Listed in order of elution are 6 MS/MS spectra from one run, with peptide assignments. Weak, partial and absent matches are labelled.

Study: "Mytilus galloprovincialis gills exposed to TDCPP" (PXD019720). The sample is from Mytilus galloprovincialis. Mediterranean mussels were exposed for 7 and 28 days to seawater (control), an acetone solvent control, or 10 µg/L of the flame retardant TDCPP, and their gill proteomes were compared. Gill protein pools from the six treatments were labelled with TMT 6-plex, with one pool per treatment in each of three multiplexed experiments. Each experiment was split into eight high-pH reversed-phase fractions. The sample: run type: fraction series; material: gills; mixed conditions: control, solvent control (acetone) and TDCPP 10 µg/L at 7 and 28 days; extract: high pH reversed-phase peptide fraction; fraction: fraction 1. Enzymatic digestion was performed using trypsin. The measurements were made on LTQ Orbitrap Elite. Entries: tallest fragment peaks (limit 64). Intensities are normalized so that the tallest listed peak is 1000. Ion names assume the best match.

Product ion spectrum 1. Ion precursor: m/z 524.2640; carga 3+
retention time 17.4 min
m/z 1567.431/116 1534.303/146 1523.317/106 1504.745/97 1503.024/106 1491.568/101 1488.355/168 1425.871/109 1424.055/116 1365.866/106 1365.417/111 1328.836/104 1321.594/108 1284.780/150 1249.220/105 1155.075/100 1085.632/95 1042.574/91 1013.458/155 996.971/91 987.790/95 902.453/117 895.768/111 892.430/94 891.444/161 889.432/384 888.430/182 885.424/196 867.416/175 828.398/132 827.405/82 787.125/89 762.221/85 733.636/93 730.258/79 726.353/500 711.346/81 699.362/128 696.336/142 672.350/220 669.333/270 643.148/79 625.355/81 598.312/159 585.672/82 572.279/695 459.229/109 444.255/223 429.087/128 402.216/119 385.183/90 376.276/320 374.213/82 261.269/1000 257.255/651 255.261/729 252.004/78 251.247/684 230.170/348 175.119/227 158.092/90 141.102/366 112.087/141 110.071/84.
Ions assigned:
ion	m/z
y1	175.119
y5	459.229
y6	572.279
y7	669.333
y8	726.353
y9	827.405
y11	1013.458
b2	402.216
b7	902.453
y1-NH3	158.092
y4-NH3	385.183
b4-NH3	598.312
b6-NH3	828.398
b7-NH3	885.424
imm R-NH3	112.087
intact tag	230.170
Proposed sequence: (tmt)-GDRGETGPP(ox)GP(ox)GGR - 75% or something unlisted - 25%
Observed mass: 1569.770 Da

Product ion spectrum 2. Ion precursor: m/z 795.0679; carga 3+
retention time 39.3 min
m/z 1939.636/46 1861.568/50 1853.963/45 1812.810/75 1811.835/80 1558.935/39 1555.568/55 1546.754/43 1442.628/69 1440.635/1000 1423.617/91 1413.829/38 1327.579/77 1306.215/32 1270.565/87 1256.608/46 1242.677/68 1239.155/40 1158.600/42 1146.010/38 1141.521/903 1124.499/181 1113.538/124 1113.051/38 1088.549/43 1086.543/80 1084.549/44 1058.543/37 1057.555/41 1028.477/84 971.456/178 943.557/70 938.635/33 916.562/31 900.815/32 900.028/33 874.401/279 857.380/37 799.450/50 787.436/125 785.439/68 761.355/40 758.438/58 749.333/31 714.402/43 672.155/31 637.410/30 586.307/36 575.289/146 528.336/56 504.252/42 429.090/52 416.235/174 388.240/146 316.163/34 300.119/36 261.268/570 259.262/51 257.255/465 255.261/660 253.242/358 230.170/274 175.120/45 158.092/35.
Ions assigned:
ion	m/z
y1	175.120
y5	504.252
y6	575.289
y8	761.355
y9	874.401
y10	971.456
y11	1028.477
y12	1141.521
y13	1270.565
y14	1327.579
y15	1440.635
b2	416.235
b4	586.307
b5	943.557
b8	1242.677
y1-NH3	158.092
y3-NH3	316.163
y9-NH3	857.380
y12-NH3	1124.499
y15-NH3	1423.617
a2	388.240
EP(ox)G internal	300.119
P(ox)GK(tmt) internal	528.336
intact tag	230.170
Proposed sequence: (tmt)-GEP(ox)GK(tmt)P(ox)GEP(ox)GPP(ox)GEAGNTGR - 75% or something unlisted - 25%
Observed mass: 2382.182 Da

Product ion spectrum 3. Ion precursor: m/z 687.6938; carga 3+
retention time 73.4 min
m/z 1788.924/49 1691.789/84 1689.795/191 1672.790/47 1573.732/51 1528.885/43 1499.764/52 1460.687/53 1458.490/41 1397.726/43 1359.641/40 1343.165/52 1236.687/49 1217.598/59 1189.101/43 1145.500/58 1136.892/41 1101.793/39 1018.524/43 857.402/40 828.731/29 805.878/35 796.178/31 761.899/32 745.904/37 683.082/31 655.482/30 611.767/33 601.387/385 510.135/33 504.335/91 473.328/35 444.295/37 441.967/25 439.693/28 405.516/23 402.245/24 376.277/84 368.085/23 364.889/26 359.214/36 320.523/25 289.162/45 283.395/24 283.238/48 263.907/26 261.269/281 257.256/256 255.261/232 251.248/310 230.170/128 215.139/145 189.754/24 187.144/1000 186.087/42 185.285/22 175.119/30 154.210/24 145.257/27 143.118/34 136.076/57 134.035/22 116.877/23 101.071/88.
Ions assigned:
ion	m/z
y1	376.277
y2	504.335
y3	601.387
b2	215.139
b12	1359.641
b13	1460.687
a2	187.144
imm Q	101.071
intact tag	230.170
Proposed sequence: TIANTDLDRETETPQK(tmt) - 70% or something unlisted - 30%
Observed mass: 2060.060 Da

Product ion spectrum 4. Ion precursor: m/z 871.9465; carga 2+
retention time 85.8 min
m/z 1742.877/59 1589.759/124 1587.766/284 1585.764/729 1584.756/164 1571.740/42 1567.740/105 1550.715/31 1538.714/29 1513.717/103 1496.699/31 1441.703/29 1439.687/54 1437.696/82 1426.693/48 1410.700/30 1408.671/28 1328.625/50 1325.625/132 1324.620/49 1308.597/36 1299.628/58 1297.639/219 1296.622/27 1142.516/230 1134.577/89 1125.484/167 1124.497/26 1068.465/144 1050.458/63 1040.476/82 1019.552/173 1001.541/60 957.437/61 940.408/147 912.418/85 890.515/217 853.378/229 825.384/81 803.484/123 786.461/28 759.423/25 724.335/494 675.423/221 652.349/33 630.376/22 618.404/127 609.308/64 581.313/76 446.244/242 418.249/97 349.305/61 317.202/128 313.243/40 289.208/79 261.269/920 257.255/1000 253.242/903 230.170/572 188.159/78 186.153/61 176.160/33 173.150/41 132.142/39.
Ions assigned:
ion	m/z
y3	618.404
y4	675.423
y5	803.484
y6	890.515
y7	1019.552
y8	1134.577
y9	1297.639
y10	1426.693
b1	317.202
b2	446.244
b3	609.308
b4	724.335
b5	853.378
b6	940.408
b7	1068.465
b8	1125.484
y5-NH3	786.461
y7-H2O	1001.541
y10-H2O	1408.671
b7-H2O	1050.458
a1	289.208
a2	418.249
a3	581.313
a5	825.384
a6	912.418
a7	1040.476
precursor	1742.877
SQGK(tmt) internal	630.376
intact tag	230.170
Proposed sequence: (tmt)-SEYDESQGK(tmt)LE - 99%
Modifications: a TMT 6/10/11-plex tag on the N-terminus and a TMT 6/10/11-plex tag on K9
Observed mass: 1741.878 Da

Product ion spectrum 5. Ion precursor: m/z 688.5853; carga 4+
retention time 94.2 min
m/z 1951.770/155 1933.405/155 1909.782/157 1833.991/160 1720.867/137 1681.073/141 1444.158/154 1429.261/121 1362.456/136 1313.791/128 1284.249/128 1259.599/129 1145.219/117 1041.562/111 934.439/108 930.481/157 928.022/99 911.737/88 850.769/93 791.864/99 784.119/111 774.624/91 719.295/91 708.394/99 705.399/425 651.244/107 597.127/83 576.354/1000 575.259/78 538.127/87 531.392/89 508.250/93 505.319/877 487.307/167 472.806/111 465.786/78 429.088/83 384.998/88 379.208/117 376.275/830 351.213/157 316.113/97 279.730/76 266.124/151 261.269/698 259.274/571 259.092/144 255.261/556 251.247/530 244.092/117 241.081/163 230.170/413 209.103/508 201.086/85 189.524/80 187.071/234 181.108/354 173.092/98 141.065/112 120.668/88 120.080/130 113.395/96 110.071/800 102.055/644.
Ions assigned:
ion	m/z
y1	376.275
y2	505.319
y3	576.354
y4	705.399
b2	209.103
b3	266.124
b4	379.208
b5	508.250
y2-H2O	487.307
a2	181.108
a4	351.213
EGG internal	244.092
GEE internal	316.113
imm E	102.055
imm H	110.071
imm F	120.080
intact tag	230.170
Proposed sequence: HAGIEM(ox)AK(tmt)EEFGEEGGEEAEK(tmt) - 90%
Modifications: oxidation on M6, a TMT 6/10/11-plex tag on K8 and a TMT 6/10/11-plex tag on K21
Observed mass: 2750.312 Da

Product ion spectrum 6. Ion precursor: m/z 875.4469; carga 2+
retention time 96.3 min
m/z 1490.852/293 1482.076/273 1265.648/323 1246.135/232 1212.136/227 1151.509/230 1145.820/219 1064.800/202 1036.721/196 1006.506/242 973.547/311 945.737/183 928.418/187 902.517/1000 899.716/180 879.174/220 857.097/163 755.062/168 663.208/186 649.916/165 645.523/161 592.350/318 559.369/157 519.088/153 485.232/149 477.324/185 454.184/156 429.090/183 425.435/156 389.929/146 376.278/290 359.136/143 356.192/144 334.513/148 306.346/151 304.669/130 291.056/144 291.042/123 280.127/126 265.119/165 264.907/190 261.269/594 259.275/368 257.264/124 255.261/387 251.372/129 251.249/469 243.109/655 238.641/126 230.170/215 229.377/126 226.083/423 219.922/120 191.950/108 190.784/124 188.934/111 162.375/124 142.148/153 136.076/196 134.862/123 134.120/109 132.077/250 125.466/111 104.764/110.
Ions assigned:
ion	m/z
y1	376.278
y2	477.324
y3	592.350
y6	902.517
y7	973.547
y9	1265.648
b2	243.109
b3	356.192
b4	485.232
b2-NH3	226.083
b8-NH3	928.418
imm Y	136.076
intact tag	230.170
Proposed sequence: NQLEYEAPNVDTK(tmt) - 99%
Modifications: a TMT 6/10/11-plex tag on K13
Observed mass: 1748.879 Da